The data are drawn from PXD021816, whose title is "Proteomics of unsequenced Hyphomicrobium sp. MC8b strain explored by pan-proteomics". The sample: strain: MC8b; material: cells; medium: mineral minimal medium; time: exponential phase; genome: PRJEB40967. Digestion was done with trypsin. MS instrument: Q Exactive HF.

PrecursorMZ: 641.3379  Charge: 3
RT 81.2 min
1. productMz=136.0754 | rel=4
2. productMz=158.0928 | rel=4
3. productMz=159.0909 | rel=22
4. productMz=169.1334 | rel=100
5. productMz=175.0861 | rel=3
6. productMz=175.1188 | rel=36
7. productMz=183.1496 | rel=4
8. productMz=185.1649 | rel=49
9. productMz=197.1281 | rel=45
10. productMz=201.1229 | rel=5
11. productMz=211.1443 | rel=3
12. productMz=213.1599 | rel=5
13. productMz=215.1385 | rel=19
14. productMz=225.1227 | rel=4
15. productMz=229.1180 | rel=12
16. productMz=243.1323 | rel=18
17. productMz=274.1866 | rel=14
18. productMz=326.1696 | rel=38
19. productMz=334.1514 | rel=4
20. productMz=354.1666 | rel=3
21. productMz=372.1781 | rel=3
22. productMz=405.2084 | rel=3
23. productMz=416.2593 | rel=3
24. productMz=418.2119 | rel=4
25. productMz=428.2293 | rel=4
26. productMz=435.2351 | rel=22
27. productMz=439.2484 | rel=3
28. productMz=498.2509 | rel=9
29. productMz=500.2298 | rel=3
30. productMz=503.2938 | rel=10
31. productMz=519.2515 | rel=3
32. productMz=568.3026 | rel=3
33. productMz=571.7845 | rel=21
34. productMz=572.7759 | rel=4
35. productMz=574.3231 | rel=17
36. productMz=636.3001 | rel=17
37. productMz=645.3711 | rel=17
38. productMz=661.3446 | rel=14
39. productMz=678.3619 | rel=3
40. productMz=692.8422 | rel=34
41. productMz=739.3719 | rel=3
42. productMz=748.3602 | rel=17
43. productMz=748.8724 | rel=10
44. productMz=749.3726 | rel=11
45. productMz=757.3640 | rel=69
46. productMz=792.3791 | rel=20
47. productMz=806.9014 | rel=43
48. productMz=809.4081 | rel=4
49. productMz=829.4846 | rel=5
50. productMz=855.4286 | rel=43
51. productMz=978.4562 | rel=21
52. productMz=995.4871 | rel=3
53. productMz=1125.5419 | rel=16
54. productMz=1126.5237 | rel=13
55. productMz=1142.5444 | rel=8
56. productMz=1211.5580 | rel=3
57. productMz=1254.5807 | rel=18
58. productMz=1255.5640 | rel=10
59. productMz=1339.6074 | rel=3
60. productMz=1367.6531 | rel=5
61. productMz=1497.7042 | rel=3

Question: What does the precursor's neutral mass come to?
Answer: First m/z − 1.00728, then × 3: 1920.992 Da.

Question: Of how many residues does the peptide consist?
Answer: 15 amino acid residues.

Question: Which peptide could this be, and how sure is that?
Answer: {"VLPVEIEFWMSRPYR": "firm, 99%"}

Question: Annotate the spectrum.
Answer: 175.1188 y1; 435.2351 y3; 678.3619 y5; 809.4081 y6; 405.2084 y6(2+); 995.4871 y7; 498.2509 y7(2+); 1142.5444 y8; 571.7845 y8(2+); 636.3001 y9(2+); 692.8422 y10(2+); 757.3640 y11(2+); 806.9014 y12(2+); 855.4286 y13(2+); 213.1599 b2; 158.0928 y1-17; 418.2119 y3-17; 661.3446 y5-17; 792.3791 y6-17; 978.4562 y7-17; 1125.5419 y8-17; 1254.5807 y9-17; 1367.6531 y10-17; 748.3602 y11-18(2+); 185.1649 a2; 169.1334 int. PV-28; 183.1496 int. LP-28; 197.1281 int. PV; 201.1229 int. VE-28; 211.1443 int. LP; 215.1385 int. EI-28; 225.1227 int. EI-18; 229.1180 int. VE; 243.1323 int. EI; 326.1696 int. PVE; 354.1666 int. EIE-18; 372.1781 int. EIE; 136.0754 immonium Y; 159.0909 immonium W

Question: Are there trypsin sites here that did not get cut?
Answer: Zero.

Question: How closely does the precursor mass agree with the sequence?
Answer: The calculated m/z comes out at 641.3380, for an error of -0.1 ppm.